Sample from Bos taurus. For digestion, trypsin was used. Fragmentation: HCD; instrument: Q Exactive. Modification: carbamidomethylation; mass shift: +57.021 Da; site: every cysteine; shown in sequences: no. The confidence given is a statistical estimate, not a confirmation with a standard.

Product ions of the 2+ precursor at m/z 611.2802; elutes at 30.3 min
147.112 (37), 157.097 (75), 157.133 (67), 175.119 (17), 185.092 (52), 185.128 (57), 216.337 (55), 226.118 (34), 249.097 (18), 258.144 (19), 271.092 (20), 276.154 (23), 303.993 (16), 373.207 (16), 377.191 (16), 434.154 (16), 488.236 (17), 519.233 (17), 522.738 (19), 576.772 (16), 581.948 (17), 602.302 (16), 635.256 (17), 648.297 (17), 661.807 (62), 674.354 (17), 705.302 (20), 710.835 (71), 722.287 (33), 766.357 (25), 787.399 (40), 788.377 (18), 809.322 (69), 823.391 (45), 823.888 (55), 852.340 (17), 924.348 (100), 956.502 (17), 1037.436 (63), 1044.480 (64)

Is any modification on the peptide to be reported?
No, nothing to report.

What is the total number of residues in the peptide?
11 residues.

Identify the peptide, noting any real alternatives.
ALLDSSENCGR - confident, 99%

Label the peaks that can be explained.
* 157.133 = a2
* 175.119 = y1
* 185.128 = b2
* 635.256 = y5
* 722.287 = y6
* 809.322 = y7
* 924.348 = y8
* 1037.436 = y9